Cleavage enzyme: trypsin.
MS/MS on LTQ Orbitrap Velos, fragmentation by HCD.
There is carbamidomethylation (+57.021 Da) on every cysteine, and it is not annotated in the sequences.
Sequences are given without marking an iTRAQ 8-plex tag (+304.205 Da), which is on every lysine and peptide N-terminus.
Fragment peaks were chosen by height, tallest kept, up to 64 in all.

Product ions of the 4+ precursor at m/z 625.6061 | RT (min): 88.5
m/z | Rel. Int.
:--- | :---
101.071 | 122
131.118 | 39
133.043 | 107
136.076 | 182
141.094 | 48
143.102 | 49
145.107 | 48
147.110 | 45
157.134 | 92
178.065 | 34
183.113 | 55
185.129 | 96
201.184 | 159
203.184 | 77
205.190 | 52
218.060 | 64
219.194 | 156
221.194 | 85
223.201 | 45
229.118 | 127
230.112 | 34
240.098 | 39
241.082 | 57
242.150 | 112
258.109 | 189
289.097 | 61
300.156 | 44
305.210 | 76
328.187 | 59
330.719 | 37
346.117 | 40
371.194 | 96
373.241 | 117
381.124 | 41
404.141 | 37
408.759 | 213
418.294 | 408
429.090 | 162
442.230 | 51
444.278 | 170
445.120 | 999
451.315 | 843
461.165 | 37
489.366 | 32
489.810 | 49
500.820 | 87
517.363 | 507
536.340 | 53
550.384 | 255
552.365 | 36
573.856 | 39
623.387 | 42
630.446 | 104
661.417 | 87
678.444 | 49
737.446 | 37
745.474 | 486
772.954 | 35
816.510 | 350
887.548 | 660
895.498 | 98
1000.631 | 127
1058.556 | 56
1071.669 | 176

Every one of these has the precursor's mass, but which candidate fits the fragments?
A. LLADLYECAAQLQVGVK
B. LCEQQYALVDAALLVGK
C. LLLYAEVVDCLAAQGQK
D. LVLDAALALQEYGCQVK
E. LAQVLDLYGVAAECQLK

LVLDAALALQEYGCQVK, labeled D.

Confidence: almost certain
Identified fragments:
m/z 451.315: y1
m/z 550.384: y2
m/z 678.444: y3
m/z 895.498: y5
m/z 1058.556: y6
m/z 418.294: b1
m/z 517.363: b2
m/z 630.446: b3
m/z 745.474: b4
m/z 816.510: b5
m/z 887.548: b6
m/z 1000.631: b7
m/z 1071.669: b8
m/z 661.417: y3-NH3
m/z 489.366: a2
m/z 157.134: int(AL-CO)
m/z 185.129: int(AL)
m/z 218.060: int(GC)
m/z 229.118: int(LD)
m/z 230.112: int(QE-CO)
m/z 240.098: int(QE-H2O)
m/z 242.150: int(LQ)
m/z 258.109: int(QE)
m/z 289.097: int(CQ)
m/z 300.156: int(LDA)
m/z 328.187: int(VLD)
m/z 346.117: int(GCQ)
m/z 371.194: int(LQE)
m/z 381.124: int(YGC)
m/z 442.230: int(ALQE)
m/z 101.071: imm(Q)
m/z 133.043: imm(C(cam))
m/z 136.076: imm(Y)
m/z 305.210: intact tag